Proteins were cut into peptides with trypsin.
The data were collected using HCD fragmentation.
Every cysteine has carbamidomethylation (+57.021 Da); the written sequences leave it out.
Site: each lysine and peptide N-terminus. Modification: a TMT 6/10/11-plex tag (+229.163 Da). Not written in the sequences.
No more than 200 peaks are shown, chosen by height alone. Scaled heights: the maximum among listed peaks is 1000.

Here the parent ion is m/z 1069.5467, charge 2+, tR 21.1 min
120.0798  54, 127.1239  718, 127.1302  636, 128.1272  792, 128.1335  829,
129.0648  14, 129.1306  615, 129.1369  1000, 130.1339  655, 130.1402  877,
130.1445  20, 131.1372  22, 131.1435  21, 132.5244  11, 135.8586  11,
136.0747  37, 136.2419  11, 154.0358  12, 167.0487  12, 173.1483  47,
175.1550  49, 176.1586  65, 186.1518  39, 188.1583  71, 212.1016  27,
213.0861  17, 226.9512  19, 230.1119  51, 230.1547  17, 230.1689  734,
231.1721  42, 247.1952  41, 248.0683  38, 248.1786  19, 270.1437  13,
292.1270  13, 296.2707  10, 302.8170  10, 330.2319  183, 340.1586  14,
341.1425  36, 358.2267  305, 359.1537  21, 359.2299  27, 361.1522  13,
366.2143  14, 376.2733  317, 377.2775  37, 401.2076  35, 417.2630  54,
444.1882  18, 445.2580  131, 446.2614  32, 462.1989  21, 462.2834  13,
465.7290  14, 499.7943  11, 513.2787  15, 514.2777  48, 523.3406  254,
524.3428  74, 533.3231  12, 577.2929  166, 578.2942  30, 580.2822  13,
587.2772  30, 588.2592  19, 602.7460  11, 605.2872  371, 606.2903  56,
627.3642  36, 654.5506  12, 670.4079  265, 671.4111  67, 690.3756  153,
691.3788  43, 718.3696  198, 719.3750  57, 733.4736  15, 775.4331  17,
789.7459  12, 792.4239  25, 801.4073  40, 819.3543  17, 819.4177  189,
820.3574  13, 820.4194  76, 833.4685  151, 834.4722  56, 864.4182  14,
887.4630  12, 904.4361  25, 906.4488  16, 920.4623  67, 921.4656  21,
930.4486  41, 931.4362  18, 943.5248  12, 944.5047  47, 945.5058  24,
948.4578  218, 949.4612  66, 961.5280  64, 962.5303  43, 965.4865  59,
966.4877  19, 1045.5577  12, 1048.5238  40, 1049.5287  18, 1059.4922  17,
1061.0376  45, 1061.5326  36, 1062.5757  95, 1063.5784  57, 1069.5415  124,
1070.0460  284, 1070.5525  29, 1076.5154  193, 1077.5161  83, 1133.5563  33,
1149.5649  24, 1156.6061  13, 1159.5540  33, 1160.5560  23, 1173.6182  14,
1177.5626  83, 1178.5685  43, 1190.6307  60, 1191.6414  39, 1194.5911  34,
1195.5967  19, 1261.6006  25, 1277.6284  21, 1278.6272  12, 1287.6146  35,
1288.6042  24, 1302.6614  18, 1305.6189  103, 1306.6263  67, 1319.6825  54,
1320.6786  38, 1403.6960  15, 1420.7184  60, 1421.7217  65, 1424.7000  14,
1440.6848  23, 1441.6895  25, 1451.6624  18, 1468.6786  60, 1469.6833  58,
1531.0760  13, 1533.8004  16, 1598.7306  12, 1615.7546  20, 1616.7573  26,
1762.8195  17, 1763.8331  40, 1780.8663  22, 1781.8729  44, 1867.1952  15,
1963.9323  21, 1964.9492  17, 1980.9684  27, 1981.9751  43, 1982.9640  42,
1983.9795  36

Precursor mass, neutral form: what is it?
Taking the proton mass 1.00728 off the m/z and then multiplying by 2 gives 2137.079 Da.

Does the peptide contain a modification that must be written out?
Negative.

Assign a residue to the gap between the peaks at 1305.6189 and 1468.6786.
A residue mass of 163.0633, that of tyrosine (Y), matches the observed gap of 163.0597.

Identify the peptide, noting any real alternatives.
- QSCITEQTQYFFK (99%)

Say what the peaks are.
imm(F) = 120.0798, reporter ion = 127.1239, reporter ion = 127.1302, reporter ion = 128.1272, reporter ion = 128.1335, reporter ion = 129.1306, reporter ion = 129.1369, reporter ion = 130.1339, reporter ion = 130.1402, reporter ion = 130.1445, reporter ion = 131.1372, reporter ion = 131.1435, imm(Y) = 136.0747, internal QT-H2O = 212.1016, internal QT = 230.1119, tag ion = 230.1689, tag ion M+1 = 231.1721, internal SC = 248.0683, internal QY = 292.1270, a1 = 330.2319, internal TEQ-H2O = 341.1425, b1 = 358.2267, internal TEQ = 359.1537, b1 M+1 = 359.2299, internal SCI = 361.1522, y1 = 376.2733, y1 M+1 = 377.2775, a2 = 417.2630, b2 = 445.2580, b2 M+1 = 446.2614, internal SCIT = 462.1989, y2 = 523.3406, y2 M+1 = 524.3428, a3 = 577.2929, a3 M+1 = 578.2942, b3-H2O = 587.2772, b3-NH3 = 588.2592, b3 = 605.2872, b3 M+1 = 606.2903, y3 = 670.4079, y3 M+1 = 671.4111, a4 = 690.3756, a4 M+1 = 691.3788, b4 = 718.3696, b4 M+1 = 719.3750, b5-H2O = 801.4073, b5 = 819.4177, b5 M+1 = 820.4194, y4 = 833.4685, y4 M+1 = 834.4722, a6 = 920.4623, a6 M+1 = 921.4656, b6-H2O = 930.4486, b6-NH3 = 931.4362, y5-NH3 = 944.5047, y5-NH3 M+1 = 945.5058, b6 = 948.4578, b6 M+1 = 949.4612, y5 = 961.5280, y5 M+1 = 962.5303, y6-NH3 = 1045.5577, a7 = 1048.5238, a7 M+1 = 1049.5287, b7-NH3 = 1059.4922, precursor-NH3²⁺ = 1061.0376, precursor-NH3²⁺ M+1 = 1061.5326, y6 = 1062.5757, y6 M+1 = 1063.5784, precursor²⁺ = 1069.5415, precursor²⁺ M+1 = 1070.0460, precursor²⁺ M+2 = 1070.5525, b7 = 1076.5154, b7 M+1 = 1077.5161, a8 = 1149.5649, b8-H2O = 1159.5540, b8-H2O M+1 = 1160.5560, b8 = 1177.5626, b8 M+1 = 1178.5685, y7 = 1190.6307, y7 M+1 = 1191.6414, a9 = 1277.6284, a9 M+1 = 1278.6272, b9-H2O = 1287.6146, b9 = 1305.6189, b9 M+1 = 1306.6263, y8 = 1319.6825, y8 M+1 = 1320.6786, y9-NH3 = 1403.6960, y9 = 1420.7184, y9 M+1 = 1421.7217, a10 = 1440.6848, a10 M+1 = 1441.6895, b10-NH3 = 1451.6624, b10 = 1468.6786, b10 M+1 = 1469.6833, y10 = 1533.8004, b11-NH3 = 1598.7306, b11 = 1615.7546, b11 M+1 = 1616.7573, b12 = 1762.8195, y12-NH3 = 1763.8331, y12 = 1780.8663, y12 M+1 = 1781.8729